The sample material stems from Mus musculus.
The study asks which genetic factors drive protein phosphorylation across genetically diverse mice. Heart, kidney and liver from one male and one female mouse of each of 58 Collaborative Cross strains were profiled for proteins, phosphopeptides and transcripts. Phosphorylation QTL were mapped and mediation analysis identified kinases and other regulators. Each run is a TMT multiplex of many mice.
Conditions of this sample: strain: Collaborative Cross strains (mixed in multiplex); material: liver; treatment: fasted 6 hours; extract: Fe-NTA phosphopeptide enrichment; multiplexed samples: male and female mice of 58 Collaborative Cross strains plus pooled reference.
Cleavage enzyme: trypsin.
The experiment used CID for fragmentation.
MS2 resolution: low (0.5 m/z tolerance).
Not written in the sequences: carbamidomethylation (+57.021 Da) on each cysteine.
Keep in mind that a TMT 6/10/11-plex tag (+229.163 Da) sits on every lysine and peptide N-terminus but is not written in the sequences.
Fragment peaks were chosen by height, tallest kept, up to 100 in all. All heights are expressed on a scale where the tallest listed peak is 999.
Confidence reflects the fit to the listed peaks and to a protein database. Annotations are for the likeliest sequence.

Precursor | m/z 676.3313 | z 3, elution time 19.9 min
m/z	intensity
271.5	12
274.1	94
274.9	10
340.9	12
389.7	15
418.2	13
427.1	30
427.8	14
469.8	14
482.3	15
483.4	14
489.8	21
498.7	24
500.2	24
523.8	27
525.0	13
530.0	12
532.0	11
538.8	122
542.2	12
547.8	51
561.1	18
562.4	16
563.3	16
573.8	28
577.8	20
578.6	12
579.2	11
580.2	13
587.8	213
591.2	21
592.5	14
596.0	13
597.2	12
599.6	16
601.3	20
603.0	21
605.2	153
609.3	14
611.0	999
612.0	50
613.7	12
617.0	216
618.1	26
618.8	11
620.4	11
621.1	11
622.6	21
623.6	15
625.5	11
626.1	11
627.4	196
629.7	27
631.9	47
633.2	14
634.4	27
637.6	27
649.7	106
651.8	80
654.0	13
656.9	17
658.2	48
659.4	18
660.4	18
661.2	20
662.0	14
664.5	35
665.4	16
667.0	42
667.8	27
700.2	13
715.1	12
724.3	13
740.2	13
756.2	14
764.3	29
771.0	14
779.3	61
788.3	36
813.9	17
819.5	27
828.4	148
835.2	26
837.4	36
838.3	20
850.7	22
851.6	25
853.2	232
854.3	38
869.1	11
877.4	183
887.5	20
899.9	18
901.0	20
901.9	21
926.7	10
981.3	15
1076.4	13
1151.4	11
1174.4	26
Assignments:
- 274.1: y2
- 500.2: y4
- 853.2: y8
- 547.8: y10 2+
- 523.8: b6 2+
- 877.4: b13 2+
- 611.0: y12-H3PO4 2+
- 627.4: b8-H2O 2+
- 828.4: b13-H3PO4 2+
- 538.8: b7-H3PO4 2+ or y10-H2O 2+
- 587.8: b7 2+ or b8-H3PO4 2+
- 854.3: y8 isotope
Top candidate: RRS[Phospho]S[Phospho]GLQPQGAPEVR, probability 99%
Formula: C75[13C]4H138N27[15N]O30P2
Matched intensity: 51%
Backbone bonds with an ion: 5 of 14
Species: Mus musculus
Neutral mass: 2025.972 Da
Stretches of unproven order: R1-G5, P8-A11, P12-E13, V14-R15